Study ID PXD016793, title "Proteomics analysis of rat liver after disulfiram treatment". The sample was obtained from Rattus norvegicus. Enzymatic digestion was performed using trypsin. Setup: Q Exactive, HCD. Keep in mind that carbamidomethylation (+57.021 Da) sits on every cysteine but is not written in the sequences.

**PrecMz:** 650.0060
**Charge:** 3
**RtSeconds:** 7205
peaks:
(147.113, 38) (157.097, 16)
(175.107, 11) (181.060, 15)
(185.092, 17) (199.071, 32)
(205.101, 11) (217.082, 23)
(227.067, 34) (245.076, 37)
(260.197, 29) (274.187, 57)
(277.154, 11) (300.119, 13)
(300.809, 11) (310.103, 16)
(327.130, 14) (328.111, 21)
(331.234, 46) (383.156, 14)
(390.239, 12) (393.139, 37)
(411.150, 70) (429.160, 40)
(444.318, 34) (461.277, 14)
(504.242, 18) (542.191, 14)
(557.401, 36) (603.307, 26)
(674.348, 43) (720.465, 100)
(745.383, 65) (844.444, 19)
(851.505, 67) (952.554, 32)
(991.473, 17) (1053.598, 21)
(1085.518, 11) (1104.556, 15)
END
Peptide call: ESQFLKEELVAAVDDVR
Confidence: 99%
Mods: none | Molecular formula: C85H138N22O30 | Calculated monoisotopic mass: 1946.9949 Da | Precursor error: +0.6 ppm | Backbone bonds with an ion: 8 of 16 | Precursor neutral mass: 1946.996 Da | Order not fixed by the main ion series: E1-S2, Q3-E8, V16-R17
Peak assignments: 274.187 is y2+; 504.242 is y4+; 603.307 is y5+; 674.348 is y6+; 745.383 is y7+; 844.444 is y8+; 217.082 is b2+; 991.473 is b8+; 1104.556 is b9+; 199.071 is b2-H2O+; 327.130 is b3-H2O+; 328.111 is b3-NH3+
Apparently also in the isolation window: EDTTMYLLALK, charge 2, m/z 649.34; its peaks: 147.113 is y1+; 245.076 is b2+; 260.197 is y2+; 331.234 is y3+; 444.318 is y4+; 557.401 is y5+; 720.465 is y6+; 851.505 is y7+; 952.554 is y8+; 1053.598 is y9+